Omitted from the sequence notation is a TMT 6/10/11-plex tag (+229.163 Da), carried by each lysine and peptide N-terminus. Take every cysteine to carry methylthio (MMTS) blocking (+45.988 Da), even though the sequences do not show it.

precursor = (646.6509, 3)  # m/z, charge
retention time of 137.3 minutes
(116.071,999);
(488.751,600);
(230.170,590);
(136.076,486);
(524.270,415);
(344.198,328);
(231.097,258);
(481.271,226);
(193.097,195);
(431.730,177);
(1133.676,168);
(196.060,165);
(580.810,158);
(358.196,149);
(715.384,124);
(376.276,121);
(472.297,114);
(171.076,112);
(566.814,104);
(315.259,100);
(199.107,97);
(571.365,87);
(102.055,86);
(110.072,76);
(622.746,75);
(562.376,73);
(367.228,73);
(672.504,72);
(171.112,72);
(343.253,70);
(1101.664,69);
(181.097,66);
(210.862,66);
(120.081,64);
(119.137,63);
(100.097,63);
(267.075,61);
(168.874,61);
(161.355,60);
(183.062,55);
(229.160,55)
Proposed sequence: HNPHFNALPTGYEDP
Match probability: 99%
Other contenders: none in contention
Elemental formula: C85[13C]4H125N22[15N]O26 | Precursor error: +2.0 ppm | Matched intensity: 67% | Protein match: Cytochrome c oxidase subunit (G1ST47) | Position in protein: 177-191 | Taxon: Oryctolagus cuniculus | Measured neutral mass: 1936.931 Da | Cleavage: one end was not made by the enzyme | Stretches of unproven order: P3-H4, P9-E13
Peak assignments: y1 at 116.071, y2 at 231.097, b1 at 367.228, b2 at 481.271, b4 at 715.384, b4++ at 358.196, b5++ at 431.730, b6++ at 488.751, b7++ at 524.270, b8++ at 580.810, internal PT-CO at 171.112, internal PT-H2O at 181.097, internal PT at 199.107, immonium E at 102.055, immonium H at 110.072, immonium F at 120.081, immonium Y at 136.076, tag ion at 230.170

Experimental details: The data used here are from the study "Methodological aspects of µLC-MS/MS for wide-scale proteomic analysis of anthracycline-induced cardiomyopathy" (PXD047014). The sample comes from Oryctolagus cuniculus. The study tests whether microflow LC-MS/MS can replace nanoflow LC-MS/MS for deep TMT-based proteomics, applied to rabbit left ventricular myocardium from severe daunorubicin-induced cardiomyopathy. Three daunorubicin-treated and three saline control rabbits were TMT-labelled, pooled, and analysed after 1D or 2D (high-pH fractionation) separation. Conditions of this sample: strain: New Zealand White; material: left ventricular myocardium; tmt channels: daunorubicin-treated and saline control, 3 animals each. Proteolysis was carried out with trypsin. Acquisition details: instrument Q Exactive, fragmentation HCD.